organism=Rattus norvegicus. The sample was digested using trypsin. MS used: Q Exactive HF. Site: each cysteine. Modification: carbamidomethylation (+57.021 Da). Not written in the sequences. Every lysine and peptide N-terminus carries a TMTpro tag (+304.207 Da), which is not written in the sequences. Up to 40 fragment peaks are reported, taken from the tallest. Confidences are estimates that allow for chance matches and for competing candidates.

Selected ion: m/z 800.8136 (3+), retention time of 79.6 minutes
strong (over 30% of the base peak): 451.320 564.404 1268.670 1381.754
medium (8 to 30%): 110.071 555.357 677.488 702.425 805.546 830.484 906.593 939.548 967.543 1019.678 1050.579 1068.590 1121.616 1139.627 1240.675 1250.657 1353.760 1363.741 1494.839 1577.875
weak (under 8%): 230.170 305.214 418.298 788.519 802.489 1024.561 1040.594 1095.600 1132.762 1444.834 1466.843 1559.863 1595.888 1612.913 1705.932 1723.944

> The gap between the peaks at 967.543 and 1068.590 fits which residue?
The residue matching the gap of 101.047 is threonine (T), residue mass 101.048.

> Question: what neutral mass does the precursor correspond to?
Neutral mass: 2399.419 Da; formula: (m/z − 1.00728) × 3.

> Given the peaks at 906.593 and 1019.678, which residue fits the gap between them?
Peak-to-peak difference 113.085; matches leucine or isoleucine (L/I), residue mass 113.084.

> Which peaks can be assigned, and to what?
mz,ion
451.32,y1
564.40,y2
677.49,y3
805.55,y4
906.59,y5
1019.68,y6
1132.76,y7
418.30,b1
555.36,b2
702.43,b3
830.48,b4
967.54,b5
1068.59,b6
1139.63,b7
1268.67,b8
1381.75,b9
1494.84,b10
1595.89,b11
1723.94,b12
788.52,y4-NH3
1050.58,b6-H2O
1121.62,b7-H2O
1250.66,b8-H2O
1363.74,b9-H2O
1577.88,b11-H2O
1705.93,b12-H2O
802.49,a4
939.55,a5
1040.59,a6
1240.68,a8
1353.76,a9
1466.84,a10
110.07,immonium H
305.21,tag ion

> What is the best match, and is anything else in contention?
IHFQHTAELITQLIK
ID confidence: 0.99